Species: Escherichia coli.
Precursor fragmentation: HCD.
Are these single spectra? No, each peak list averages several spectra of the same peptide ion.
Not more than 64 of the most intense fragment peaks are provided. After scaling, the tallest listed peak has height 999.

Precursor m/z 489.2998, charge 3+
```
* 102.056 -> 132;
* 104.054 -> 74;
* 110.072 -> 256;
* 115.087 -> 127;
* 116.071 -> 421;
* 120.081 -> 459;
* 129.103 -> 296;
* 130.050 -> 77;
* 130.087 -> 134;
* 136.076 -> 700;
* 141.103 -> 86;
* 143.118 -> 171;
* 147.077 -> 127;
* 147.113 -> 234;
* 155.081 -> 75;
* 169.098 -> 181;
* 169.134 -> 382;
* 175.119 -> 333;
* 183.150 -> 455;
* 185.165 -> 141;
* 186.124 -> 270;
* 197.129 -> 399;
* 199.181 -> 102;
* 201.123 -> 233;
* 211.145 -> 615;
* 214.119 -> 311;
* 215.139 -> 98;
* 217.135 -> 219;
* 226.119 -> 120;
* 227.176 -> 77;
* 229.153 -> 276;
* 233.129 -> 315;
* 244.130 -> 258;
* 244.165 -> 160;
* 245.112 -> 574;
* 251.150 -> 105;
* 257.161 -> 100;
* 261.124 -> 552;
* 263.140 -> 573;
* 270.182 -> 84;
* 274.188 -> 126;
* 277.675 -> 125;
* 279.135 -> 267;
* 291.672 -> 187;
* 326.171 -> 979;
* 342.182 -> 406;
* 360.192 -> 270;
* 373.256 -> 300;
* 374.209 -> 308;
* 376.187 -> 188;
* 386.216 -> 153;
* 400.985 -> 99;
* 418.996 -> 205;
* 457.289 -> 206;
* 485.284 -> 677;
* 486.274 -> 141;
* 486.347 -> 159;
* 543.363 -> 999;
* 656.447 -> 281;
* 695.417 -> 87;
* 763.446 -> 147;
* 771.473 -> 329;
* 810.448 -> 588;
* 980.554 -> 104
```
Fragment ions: 175.12 y(1) | 257.16 y(2)-NH3 | 270.18 internal GLV | 274.19 y(2) | 291.67 b(5)²⁺ | 326.17 internal PLD | 373.26 y(3) | 386.22 b(3) | 457.29 a(4) | 485.28 b(4) | 543.36 y(5) | 656.45 y(6) | 695.42 b(6) | 771.47 y(7) | 810.45 b(7) | 980.55 b(9)
Proposed peptide: TRQVPLDLGLVVR (confidence 0.99)
Chemical formula: C65H116N20O18; Calculated mass: 1464.8776 Da; Explained intensity: 31%; From protein: Chromosome partition protein MukF (mukF, P60293); Location: 371-383; Protein's organism: Escherichia coli